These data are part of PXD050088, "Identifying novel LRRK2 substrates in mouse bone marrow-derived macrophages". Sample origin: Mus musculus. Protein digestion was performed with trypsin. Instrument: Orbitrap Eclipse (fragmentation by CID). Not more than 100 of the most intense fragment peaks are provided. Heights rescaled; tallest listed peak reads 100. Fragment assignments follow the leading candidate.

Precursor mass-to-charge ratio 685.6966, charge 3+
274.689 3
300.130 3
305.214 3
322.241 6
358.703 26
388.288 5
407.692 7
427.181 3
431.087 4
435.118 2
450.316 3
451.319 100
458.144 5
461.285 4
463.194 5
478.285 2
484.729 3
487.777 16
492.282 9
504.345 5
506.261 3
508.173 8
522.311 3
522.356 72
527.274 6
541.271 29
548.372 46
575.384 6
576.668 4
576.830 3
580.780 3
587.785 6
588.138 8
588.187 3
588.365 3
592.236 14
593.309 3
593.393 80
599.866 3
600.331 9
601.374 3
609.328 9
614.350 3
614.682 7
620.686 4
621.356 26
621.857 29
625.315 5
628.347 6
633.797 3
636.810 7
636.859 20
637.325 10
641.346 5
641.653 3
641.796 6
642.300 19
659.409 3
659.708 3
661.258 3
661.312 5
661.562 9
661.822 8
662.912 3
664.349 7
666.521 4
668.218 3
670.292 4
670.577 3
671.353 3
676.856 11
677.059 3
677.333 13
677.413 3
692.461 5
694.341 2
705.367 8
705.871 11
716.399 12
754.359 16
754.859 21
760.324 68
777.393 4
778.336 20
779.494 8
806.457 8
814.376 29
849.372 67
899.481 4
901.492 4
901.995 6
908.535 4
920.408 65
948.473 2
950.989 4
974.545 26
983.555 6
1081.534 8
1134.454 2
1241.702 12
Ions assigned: [(451.319, "y1"), (548.372, "y2"), (814.376, "b4"), (621.857, "y9(2+) isotope"), (541.271, "b7(2+)"), (358.703, "b4-H3PO4(2+)"), (974.545, "y6"), (621.356, "y9(2+)"), (754.859, "b11(2+) isotope"), (487.777, "y6(2+)"), (754.359, "b11(2+)"), (1241.702, "y9"), (716.399, "b4-H3PO4"), (705.871, "b11-H3PO4(2+) isotope"), (492.282, "b7-H3PO4(2+)"), (1081.534, "b7"), (806.457, "y4"), (705.367, "b11-H3PO4(2+)"), (407.692, "b4(2+)"), (983.555, "b7-H3PO4"), (625.315, "b9(2+)"), (484.729, "b6(2+)"), (427.181, "int. PAEE"), (671.353, "a3"), (601.374, "b3-H3PO4"), (659.409, "y3-H2O"), (677.413, "y3"), (305.214, "tag ion"), (274.689, "y2(2+)")]
Assignment: (tmtpro)-RAS(ph)DPGLPAEEPK(tmtpro)
Estimated confidence: very strong, 99%
Intensity explained: 39%
Bonds covered: 7 of 12
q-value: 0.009
From protein: Multifunctional protein CAD (Cad, B2RQC6)
Protein positions: 1857-1869
Cleavage: one end was not made by the enzyme
Order not shown by the fragments: R1-D4, P5-G6, P8-A9